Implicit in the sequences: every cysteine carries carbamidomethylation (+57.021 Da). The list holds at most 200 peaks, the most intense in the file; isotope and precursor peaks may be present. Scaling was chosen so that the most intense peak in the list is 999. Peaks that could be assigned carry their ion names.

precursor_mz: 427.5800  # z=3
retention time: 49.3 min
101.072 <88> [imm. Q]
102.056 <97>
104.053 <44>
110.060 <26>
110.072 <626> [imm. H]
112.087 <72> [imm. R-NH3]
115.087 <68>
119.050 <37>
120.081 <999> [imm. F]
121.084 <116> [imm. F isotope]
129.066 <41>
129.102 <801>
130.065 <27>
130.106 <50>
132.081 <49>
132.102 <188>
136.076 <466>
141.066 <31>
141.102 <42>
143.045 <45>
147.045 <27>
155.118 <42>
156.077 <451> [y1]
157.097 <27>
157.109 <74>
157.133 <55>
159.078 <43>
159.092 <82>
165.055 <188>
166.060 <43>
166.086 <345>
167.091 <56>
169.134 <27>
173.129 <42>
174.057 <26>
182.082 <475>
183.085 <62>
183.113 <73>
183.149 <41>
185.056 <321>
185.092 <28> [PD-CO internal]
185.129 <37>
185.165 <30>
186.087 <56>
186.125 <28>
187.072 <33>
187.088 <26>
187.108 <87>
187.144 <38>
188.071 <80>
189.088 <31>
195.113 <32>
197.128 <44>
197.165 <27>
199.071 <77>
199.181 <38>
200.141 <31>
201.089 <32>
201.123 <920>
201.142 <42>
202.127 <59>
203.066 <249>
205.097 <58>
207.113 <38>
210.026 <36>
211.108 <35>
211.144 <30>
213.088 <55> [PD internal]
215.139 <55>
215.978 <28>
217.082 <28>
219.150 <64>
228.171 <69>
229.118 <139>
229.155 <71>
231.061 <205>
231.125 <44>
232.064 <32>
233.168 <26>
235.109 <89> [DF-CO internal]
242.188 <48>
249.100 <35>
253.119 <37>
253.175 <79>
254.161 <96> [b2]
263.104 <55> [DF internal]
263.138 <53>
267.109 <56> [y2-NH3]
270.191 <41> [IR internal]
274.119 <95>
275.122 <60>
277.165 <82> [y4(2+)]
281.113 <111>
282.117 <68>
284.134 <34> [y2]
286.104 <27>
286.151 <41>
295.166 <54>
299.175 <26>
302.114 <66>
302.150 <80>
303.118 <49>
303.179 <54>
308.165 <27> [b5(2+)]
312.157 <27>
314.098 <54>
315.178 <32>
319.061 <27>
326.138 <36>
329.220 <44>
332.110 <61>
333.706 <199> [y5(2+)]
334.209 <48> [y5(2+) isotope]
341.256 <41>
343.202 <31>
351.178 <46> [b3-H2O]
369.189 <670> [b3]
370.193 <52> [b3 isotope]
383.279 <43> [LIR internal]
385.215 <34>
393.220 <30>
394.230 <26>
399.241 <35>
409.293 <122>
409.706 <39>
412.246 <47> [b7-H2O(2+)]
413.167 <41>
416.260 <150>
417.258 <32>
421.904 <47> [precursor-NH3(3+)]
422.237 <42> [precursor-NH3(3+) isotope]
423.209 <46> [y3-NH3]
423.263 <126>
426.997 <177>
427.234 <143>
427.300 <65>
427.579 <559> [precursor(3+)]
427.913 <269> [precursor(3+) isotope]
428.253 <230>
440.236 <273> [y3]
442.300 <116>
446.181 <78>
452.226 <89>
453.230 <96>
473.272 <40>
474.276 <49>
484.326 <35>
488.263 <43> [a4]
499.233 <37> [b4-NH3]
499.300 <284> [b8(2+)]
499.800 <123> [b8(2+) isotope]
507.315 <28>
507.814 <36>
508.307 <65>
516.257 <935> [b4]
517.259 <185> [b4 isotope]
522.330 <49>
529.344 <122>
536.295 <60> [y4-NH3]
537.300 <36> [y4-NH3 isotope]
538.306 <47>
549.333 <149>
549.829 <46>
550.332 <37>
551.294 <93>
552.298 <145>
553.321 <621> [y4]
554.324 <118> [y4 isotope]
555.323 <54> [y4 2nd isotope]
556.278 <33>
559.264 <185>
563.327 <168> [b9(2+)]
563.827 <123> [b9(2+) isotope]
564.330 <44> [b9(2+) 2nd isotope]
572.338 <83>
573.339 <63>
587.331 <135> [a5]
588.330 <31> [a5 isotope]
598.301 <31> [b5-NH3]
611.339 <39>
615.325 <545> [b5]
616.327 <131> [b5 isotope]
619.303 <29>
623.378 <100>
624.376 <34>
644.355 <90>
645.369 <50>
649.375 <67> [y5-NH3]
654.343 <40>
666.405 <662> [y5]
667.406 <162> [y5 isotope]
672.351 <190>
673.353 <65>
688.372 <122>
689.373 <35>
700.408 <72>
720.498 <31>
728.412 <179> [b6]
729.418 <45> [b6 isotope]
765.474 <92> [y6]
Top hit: RPDFVLIRQH
Confidence: near certain, 99%
Mods: none | Formula: C58H93N19O14 | Monoisotopic mass: 1279.7149 Da | Precursor error: +2.5 ppm | Explained intensity: 45% | Source protein: Synapsin-2 (SYN2, Q92777) | Residues: 179-188 | Order taken from the database: R1-P2

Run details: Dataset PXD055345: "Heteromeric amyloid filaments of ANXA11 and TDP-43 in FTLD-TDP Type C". Species sampled: Homo sapiens. Conditions of this sample: material: prefrontal cortex, sarkosyl-insoluble filament extract; clinical group: FTLD-TDP type C; extract: sarkosyl-insoluble, chymotrypsin digest; fraction: 1. The peptides result from digestion with chymotrypsin. MS2 spectra: HCD, acquired on Q Exactive Plus.